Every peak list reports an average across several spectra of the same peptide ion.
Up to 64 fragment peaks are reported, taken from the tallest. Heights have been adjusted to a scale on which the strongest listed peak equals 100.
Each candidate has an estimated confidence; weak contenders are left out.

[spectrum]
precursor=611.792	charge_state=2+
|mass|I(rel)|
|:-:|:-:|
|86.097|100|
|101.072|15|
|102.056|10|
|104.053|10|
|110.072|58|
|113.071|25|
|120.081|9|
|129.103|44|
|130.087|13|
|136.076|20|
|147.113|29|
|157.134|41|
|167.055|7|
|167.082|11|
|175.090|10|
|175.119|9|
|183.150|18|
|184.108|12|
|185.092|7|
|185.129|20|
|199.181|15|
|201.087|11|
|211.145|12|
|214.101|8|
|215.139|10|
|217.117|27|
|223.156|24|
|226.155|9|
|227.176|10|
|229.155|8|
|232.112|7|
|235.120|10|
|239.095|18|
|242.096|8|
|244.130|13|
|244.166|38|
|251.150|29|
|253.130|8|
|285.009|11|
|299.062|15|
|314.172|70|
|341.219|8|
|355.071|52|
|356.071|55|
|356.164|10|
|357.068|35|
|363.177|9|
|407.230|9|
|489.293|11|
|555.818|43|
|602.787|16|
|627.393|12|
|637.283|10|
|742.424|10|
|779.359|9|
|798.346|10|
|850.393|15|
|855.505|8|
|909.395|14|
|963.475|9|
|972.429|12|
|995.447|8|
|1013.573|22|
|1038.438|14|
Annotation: [(86.097, "imm L/I"), (101.072, "a(1)"), (102.056, "imm E"), (104.053, "imm M"), (129.103, "y(1)-H2O"), (130.087, "y(1)-NH3"), (136.076, "imm Y"), (147.113, "y(1)"), (226.155, "y(2)-H2O"), (232.112, "a(2)"), (242.096, "b(2)-H2O"), (244.166, "y(2)"), (356.164, "b(3)-NH3"), (407.230, "y(3)"), (602.787, "p-H2O(2+)"), (779.359, "y(6)"), (798.346, "b(7)-H2O"), (850.393, "y(7)"), (963.475, "y(8)")]
Hits: {"QMLAQEDYPK": "99%"}
Chemical formula: C53H83N13O18S
Theoretical neutral mass: 1221.5700 Da
Cleavages seen: 6 of 9

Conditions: Species: Escherichia coli. Fragmentation used: HCD.